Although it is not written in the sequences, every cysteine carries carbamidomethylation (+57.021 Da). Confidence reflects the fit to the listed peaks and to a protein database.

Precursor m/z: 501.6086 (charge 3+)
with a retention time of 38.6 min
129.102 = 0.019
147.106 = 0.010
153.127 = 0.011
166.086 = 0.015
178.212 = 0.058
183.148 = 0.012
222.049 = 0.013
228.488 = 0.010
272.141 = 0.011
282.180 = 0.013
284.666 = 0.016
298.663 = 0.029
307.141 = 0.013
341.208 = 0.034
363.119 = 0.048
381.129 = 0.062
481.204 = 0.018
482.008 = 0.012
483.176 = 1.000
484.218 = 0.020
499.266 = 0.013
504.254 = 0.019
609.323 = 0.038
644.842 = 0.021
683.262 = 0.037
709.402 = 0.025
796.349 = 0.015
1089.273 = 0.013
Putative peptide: LTAPLAKNEWFGR (fairly confident, 90%)
Mods: none
Monoisotopic mass: 1501.8041 Da
Precursor error: -0.1 ppm
Cleavages seen: 3 of 12
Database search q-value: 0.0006
From protein: Alpha/beta hydrolase fold protein (MSMEI_3980, I7FP13)
Position in protein: 137-149
Species: Mycolicibacterium smegmatis
Peaks accounted for: 504.25: y8++; 609.32: y10++; 644.84: y11++

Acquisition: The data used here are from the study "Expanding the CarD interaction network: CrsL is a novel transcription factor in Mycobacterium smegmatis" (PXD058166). Source species: Mycolicibacterium smegmatis. FLAG pull-downs were used to find interaction partners of the essential transcription factor CarD and of ApeB in Mycobacterium smegmatis. Eluates from CarD-FLAG, ApeB-FLAG and untagged wild-type strains were analysed at exponential and stationary growth phase, one run each. The proteins were cleaved with trypsin. Recorded with HCD fragmentation (instrument: Orbitrap Fusion Lumos).